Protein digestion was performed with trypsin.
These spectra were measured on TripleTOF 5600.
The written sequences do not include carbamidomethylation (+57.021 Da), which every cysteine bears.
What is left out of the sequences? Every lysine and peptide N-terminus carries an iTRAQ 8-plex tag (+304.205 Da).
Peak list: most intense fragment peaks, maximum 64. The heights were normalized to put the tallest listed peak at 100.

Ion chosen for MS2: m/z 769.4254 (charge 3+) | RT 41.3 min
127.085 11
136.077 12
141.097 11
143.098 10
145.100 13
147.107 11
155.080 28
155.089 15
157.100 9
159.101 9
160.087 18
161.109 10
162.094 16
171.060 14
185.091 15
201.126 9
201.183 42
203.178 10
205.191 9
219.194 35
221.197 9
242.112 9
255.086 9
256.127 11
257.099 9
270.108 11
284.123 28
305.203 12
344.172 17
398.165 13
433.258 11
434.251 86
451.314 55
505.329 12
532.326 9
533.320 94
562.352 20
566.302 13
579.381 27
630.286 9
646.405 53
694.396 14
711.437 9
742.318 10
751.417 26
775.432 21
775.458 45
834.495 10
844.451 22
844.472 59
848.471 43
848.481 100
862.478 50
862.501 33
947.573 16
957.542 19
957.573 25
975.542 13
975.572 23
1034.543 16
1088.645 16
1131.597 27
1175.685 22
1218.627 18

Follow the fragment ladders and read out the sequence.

With a charge of 3+, the precursor at m/z 769.4254 amounts to 2305.254 Da as a neutral molecule.

From a start of water plus a proton (19.018), the y ions read from the C-terminal end:
y1 451.314: +432.296 = K(+304.21)
y2 579.381: +128.067 = Q
y3 694.396: +115.015 = D
y4 751.417: +57.021 = G
y5 848.481: +97.064 = P
y(n) 1034.543: +186.062 = a gap consistent with W, or A + D, or E + G
y(n) 1131.597: +97.054 = P
y(n) 1218.627: +87.030 = S
End of the y ladder to MH+: 1087.63 = a gap (residues unknown)

Reading the b ions from the N-terminus, with a proton (1.007) as the start:
b1 434.251: +433.244 = E with the terminal +304.21
b2 533.320: +99.069 = V
b3 646.405: +113.085 = L/I
b4 775.458: +129.053 = E
b5 862.478: +87.020 = S
b6 975.572: +113.094 = L/I
b7 1088.645: +113.073 = L/I
b8 1175.685: +87.040 = S

So far the sequence reads EVLESLLSP(186.062 Da)PGDQK, with masses in place of the unread parts. L = Leu or Ile.

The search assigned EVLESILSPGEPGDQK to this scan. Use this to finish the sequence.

Gap 186.062 -> GE (186.064)
Whole peptide: calculated 2305.263 Da, measured 2305.254.

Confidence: 99%
What each peak is:
848.48,y5
533.32,b2
434.25,b1
844.47,b5-H2O
451.31,y1
646.41,b3
862.48,b5
775.46,b4
155.08,int(PG)
284.12,int(PGE)
579.38,y2
1131.60,y8
751.42,y4
975.57,b6
1175.69,b8
562.35,y2-NH3
957.54,b6-H2O
1218.63,y9
1088.65,b7
947.57,a6
1034.54,y7
185.09,int(SP)
694.40,y3
398.17,int(PGDQ)
566.30,y8++
505.33,a2
270.11,int(PGD)
127.09,int(PG-CO)
201.13,int(SI)
242.11,int(SPG)